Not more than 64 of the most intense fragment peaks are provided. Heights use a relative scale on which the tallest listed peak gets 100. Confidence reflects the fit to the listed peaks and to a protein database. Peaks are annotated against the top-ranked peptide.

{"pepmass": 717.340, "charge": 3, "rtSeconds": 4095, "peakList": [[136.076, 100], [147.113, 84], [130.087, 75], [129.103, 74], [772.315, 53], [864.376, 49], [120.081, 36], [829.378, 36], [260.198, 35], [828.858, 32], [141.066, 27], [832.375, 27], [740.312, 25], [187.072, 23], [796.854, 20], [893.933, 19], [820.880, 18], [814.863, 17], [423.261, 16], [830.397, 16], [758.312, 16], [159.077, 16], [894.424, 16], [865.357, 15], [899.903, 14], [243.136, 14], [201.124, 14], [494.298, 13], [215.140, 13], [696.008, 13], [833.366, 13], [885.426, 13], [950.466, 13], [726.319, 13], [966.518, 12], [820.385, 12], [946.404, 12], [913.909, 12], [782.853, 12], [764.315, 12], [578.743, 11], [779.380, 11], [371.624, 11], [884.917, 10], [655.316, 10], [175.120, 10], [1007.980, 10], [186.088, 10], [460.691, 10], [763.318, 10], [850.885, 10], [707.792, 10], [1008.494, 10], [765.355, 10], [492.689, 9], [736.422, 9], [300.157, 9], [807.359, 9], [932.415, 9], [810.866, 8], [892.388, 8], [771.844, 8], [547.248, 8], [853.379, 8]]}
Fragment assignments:
- 147.113: y1 +K
- 260.198: y2 +L
- 423.261: y3 +Y
- 494.298: y4 +A
- 736.422: y6 +EL
- 966.518: y8 +TE
- 655.316: y16^3
- 187.072: b2 +AD
- 300.157: b3 +L
- 129.103: y1-H2O
- 130.087: y1-NH3
- 779.380: y13-NH3^2
- 159.077: a2
- 696.008: prec-CH4SO^3
- 136.076: immonium Y
Candidate: ADLEM(ox)QIESLTEELAYLK with a potassium ion in place of a proton (+37.956 Da); the site is not settled
ID confidence: 40%
Runners-up: something else, 60%
Observed mass: 2148.998 Da

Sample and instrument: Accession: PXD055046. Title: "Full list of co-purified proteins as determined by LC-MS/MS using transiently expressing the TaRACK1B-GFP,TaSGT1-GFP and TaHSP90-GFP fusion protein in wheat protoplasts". Origin (species): Triticum aestivum. Proteins were subjected to digestion with trypsin. Fragmentation technique: HCD.